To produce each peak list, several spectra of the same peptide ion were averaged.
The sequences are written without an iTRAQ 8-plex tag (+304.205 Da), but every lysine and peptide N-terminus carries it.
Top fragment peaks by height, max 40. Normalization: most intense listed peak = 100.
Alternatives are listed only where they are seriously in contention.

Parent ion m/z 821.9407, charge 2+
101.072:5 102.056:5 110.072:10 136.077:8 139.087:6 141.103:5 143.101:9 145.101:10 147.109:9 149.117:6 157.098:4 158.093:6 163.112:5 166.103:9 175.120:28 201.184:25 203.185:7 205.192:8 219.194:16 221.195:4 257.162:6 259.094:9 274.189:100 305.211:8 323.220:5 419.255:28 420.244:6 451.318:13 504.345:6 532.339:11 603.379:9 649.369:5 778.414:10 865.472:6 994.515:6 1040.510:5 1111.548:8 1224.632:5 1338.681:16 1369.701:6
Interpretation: NLAFDELFDVR
Posterior probability: 0.99
Monoisotopic mass: 1641.8669 Da
Explained intensity: 57%
Taxon: Escherichia coli
Ion assignments:
102.06	immonium E
158.09	y1-NH3
175.12	y1
257.16	y2-NH3
274.19	y2
305.21	whole tag
419.26	b1
504.35	a2
532.34	b2
603.38	b3
649.37	y5
778.41	y6
865.47	b5
994.52	b6
1040.51	y8
1111.55	y9
1224.63	y10
1369.70	b9

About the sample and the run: The analysed material came from Escherichia coli. Fragmentation was done with HCD.